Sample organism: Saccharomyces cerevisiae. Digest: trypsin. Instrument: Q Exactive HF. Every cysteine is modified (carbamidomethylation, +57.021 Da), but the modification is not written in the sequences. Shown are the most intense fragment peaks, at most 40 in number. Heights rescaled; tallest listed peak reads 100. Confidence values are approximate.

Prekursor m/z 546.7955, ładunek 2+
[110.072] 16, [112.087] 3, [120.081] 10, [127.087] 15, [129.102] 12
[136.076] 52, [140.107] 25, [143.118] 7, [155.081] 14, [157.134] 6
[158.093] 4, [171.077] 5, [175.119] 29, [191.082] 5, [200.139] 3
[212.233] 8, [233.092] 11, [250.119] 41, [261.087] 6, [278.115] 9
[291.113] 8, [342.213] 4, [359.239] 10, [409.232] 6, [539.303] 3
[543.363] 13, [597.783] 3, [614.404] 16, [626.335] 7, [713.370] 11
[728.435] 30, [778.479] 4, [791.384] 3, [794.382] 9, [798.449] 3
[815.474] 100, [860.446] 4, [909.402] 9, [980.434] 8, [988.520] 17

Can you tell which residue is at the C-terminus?
Arginine [R].

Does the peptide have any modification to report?
Yes, report propionylation on K6 and propionylation on K7.

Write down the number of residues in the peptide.
It has 8 residues.

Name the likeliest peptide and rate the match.
NYSNAK[+56.0262]K[+56.0262]R
Conf.: high, 90%

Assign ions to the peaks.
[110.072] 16 ?, [112.087] 3 imm. R-NH3, [120.081] 10 ?, [127.087] 15 ?, [129.102] 12 ?
[136.076] 52 imm. Y, [140.107] 25 ?, [143.118] 7 ?, [155.081] 14 ?, [157.134] 6 ?
[158.093] 4 y_1-NH3, [171.077] 5 ?, [175.119] 29 y_1, [191.082] 5 ?, [200.139] 3 ?
[212.233] 8 ?, [233.092] 11 ?, [250.119] 41 a_2, [261.087] 6 b_2-NH3, [278.115] 9 b_2
[291.113] 8 ?, [342.213] 4 y_2-NH3, [359.239] 10 y_2, [409.232] 6 ?, [539.303] 3 ?
[543.363] 13 y_3, [597.783] 3 ?, [614.404] 16 y_4, [626.335] 7 ?, [713.370] 11 ?
[728.435] 30 y_5, [778.479] 4 ?, [791.384] 3 ?, [794.382] 9 ?, [798.449] 3 y_6-NH3
[815.474] 100 y_6, [860.446] 4 ?, [909.402] 9 ?, [980.434] 8 ?, [988.520] 17 ?